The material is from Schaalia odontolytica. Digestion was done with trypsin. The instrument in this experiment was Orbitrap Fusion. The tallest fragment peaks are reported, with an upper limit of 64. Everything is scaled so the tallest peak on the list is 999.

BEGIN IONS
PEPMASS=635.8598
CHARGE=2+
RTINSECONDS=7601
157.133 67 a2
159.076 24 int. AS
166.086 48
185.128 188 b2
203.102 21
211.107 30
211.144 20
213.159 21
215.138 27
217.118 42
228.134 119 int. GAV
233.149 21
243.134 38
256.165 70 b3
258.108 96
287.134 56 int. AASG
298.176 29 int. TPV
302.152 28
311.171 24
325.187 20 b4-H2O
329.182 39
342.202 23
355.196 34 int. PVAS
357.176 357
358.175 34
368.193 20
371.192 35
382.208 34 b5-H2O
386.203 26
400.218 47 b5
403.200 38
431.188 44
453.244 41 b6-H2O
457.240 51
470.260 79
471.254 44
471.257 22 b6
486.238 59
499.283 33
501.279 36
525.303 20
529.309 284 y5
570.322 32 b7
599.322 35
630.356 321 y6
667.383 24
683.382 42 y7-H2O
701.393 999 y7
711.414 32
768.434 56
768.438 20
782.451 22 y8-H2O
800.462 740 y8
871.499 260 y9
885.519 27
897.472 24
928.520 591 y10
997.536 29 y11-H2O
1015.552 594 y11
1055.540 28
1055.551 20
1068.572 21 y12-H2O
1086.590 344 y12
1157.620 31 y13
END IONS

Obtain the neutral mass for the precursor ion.
1269.705 Da, where the mass equals 2 times (m/z − 1.00728).

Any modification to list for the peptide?
No, none to report.

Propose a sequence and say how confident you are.
- LAASGAVATPVASR (99%)

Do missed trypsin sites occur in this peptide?
Count: 0.

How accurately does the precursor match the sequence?
The calculated m/z comes out at 635.8593, for an error of +0.7 ppm.

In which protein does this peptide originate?
ACP S-malonyltransferase (APY09_06880, A0A0V8RSX2), residues 879 to 892 (shared; other genes: 2).

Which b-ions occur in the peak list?
b2, b3, b5, b6 and b7.